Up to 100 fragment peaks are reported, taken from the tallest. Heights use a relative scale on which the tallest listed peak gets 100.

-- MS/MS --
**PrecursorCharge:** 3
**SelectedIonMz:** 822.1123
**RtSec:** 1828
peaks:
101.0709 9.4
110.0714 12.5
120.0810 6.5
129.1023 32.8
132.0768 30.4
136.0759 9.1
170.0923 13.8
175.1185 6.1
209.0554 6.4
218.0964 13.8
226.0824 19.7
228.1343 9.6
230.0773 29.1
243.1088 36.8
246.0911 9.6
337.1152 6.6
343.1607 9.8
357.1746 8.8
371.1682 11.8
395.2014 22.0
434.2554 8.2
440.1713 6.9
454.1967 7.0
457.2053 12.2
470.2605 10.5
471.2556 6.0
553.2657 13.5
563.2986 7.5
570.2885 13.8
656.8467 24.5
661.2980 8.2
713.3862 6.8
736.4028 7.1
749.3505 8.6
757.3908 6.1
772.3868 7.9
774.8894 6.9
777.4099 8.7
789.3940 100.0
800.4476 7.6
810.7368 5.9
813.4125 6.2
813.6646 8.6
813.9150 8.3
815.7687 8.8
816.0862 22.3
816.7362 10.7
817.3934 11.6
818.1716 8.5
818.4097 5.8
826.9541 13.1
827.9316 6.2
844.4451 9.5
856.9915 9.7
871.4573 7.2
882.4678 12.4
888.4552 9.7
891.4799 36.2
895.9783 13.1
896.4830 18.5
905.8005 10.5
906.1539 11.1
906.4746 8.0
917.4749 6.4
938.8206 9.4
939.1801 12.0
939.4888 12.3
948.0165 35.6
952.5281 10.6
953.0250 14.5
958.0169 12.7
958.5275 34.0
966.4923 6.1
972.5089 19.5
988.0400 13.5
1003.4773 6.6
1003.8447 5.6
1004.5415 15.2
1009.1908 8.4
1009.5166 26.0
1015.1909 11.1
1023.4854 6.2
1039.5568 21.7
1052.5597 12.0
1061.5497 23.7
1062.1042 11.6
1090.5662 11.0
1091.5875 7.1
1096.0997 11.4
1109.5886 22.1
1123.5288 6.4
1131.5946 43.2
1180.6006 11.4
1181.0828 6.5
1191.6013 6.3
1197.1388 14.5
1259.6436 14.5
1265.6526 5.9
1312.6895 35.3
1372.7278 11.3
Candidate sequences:
1. DNLNLIEVQIPAADPAKREETK (0.90)
Mods: none; Calculated monoisotopic mass: 2463.2969 Da; Precursor error: +7.4 ppm; Explained intensity: 30%; Protein match: Multifunctional fusion protein (secD, B2UL50); Position in protein: 126-147; Precursor neutral mass: 2463.315 Da
Peak assignments: y8 (958.53); y12 (1312.69); y12++ (656.85); y13++ (713.39); y14++ (777.41); y15++ (826.95); y16++ (891.48); y17++ (948.02); b2 (230.08); b3 (343.16); b4 (457.21); b5 (570.29); b9 (1039.56); y1-H2O (129.10); y7-NH3 (844.45); y8-NH3++ (471.26); y16-H2O++ (882.47); y17-NH3++ (939.49); y19-H2O++ (1052.56); b4-NH3 (440.17); b5-NH3 (553.27); internal EVQ (357.17); internal NLIE (470.26); Q immonium (101.07)
Looks chimeric with: NQQTVANHMAIYSDLKVLKDQVPEEMRK, 4+, precursor 822.18. Ions: b2 (243.11); b3 (371.17); y3 (434.26); y4 (563.30); y6 (789.39); y7 (888.46); y10 (1259.64); y11 (1372.73)

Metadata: The biological source of the sample is Akkermansia muciniphila ATCC BAA-835. Conditions of this sample: strain: MucT (ATCC BAA-835); material: cells; medium: basal medium; treatment: vehicle control; time: 12 h. The digest was prepared with trypsin. The instrument was Orbitrap Exploris 480, and the fragmentation method was HCD.